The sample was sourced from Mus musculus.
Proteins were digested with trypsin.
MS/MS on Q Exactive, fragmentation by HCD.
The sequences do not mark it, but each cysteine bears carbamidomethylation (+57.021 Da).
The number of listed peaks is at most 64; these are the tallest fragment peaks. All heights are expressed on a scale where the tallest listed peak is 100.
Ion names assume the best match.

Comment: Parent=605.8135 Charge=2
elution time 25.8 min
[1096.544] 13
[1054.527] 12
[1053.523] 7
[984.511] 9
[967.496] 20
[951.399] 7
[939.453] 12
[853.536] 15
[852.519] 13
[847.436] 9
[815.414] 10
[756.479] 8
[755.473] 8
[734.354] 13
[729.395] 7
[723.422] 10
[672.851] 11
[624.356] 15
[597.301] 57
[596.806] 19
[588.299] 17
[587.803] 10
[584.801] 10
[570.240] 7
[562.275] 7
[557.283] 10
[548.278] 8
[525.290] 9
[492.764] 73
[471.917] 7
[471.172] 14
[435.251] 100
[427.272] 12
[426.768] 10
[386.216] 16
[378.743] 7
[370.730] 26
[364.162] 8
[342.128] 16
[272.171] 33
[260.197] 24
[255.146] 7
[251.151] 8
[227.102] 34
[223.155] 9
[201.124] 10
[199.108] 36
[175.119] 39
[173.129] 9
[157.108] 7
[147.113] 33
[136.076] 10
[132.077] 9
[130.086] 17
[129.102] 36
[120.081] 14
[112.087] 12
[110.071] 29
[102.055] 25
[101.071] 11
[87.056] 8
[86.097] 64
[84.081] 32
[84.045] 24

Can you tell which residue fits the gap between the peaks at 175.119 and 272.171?
Gap of 97.052 observed, consistent with residue mass 97.053 for proline (P).

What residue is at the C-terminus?
Arginine, i.e. R.

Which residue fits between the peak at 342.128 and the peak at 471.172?
Spacing 129.044 -> glutamate (E), residue mass 129.043.

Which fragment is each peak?
84.045: imm(E-H2O), 87.056: imm(N), 102.055: imm(E), 112.087: imm(R-NH3), 157.108: y1-H2O, 175.119: y1, 199.108: a2, 227.102: b2, 255.146: y2-NH3, 272.171: y2, 342.128: b3, 370.730: y6++, 386.216: y3, 435.251: y7++, 471.172: b4, 492.764: y8++, 525.290: y4-NH3, 548.278: y9-H2O++, 557.283: y9++, 570.240: b5, 596.806: precursor-H2O++, 597.301: precursor-NH3++, 624.356: y5-NH3, 723.422: y6-NH3, 939.453: b8, 967.496: y8-NH3, 1096.544: y9-NH3

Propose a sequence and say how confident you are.
PEDEVVRNPR (prob. 99%)

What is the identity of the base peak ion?
m/z 435.251 is labelled y7++, which refers to the last 7 residues (EVVRNPR), charge 2+.

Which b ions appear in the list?
b2, b3, b4, b5 and b8.

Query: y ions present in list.
y1, y2, y3, y6, y7, y8 and y9.

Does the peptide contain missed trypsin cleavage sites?
1 missed: after R7.